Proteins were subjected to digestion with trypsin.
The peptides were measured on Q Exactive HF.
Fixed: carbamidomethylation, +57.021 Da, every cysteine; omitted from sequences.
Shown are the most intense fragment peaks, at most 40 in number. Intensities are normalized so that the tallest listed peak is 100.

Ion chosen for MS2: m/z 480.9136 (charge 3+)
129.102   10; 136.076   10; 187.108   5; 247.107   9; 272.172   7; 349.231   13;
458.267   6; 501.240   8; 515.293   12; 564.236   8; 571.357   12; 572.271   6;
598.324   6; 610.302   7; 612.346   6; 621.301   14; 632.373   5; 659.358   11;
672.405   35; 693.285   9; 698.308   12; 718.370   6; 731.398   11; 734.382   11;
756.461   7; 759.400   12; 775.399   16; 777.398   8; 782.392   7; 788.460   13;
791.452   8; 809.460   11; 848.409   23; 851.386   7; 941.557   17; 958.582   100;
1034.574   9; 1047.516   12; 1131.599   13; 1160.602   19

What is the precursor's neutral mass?
Neutral mass = 3 × (m/z − 1.00728) = 1439.719 Da.

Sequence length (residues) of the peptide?
A total of 13 residues.

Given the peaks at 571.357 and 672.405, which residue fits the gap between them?
gap=101.048; residue=threonine (T); residue mass=101.048

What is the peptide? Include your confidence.
EYNAGPHTISVPR
How sure: very strong
Alternatives: nothing close

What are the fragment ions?
ion	m/z
imm Y	136.076
y2	272.172
y5	571.357
y6	672.405
y7-H2O	791.452
y7	809.460
y10	1034.574
y11-NH3	1131.599

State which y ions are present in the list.
y2, y5, y6, y7 and y10.

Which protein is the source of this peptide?
Fe-hydrogenase assembly protein (HydG, Q6PSL4), residues 350 to 362.

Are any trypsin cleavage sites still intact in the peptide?
Count: 0.

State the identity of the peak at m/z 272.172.
Peak m/z 272.172 -> y2: the last 2 residues (PR), charge 1+.